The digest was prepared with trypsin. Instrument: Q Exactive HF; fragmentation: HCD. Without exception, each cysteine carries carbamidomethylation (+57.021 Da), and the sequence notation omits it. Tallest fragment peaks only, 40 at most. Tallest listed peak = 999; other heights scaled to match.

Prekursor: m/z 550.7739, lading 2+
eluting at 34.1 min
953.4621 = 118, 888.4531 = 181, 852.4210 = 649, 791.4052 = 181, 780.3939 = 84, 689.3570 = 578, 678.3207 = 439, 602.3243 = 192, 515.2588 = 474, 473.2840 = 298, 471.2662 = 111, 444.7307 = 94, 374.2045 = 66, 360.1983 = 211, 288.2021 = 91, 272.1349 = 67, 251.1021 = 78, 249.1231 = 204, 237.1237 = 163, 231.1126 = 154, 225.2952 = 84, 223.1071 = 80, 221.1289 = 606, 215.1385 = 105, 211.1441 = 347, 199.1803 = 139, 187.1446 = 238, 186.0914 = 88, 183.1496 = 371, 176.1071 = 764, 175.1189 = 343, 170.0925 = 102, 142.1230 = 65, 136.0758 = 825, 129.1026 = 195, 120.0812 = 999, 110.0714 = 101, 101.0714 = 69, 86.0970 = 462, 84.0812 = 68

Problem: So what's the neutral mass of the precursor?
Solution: By the relation M = (m/z − 1.00728) × 2, M is 1099.533 Da.

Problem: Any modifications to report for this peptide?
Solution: Nope.

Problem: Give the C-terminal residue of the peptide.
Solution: Arginine, symbol R.

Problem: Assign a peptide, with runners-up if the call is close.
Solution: FTYSEIANR
Conf.: very strong

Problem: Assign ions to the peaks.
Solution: 175.1189: y1, 360.1983: y3, 473.2840: y4, 602.3243: y5, 689.3570: y6, 852.4210: y7, 953.4621: y8, 249.1231: b2, 272.1349: y2-17, 231.1126: b2-18, 221.1289: a2, 223.1071: int. YS-28, 251.1021: int. YS, 86.0970: imm L/I, 120.0812: imm F, 136.0758: imm Y

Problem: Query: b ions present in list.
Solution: b2.

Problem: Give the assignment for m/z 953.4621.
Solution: m/z: 953.4621 | Ion: y8 | Description: the last 8 residues (TYSEIANR), charge 1+

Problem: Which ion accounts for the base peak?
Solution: The peak at m/z 120.0812 belongs to imm F, i.e. the immonium ion of phenylalanine.

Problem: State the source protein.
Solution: Protein-export membrane protein SecF (secF, A0ABY6I2W2), residues 228 to 236.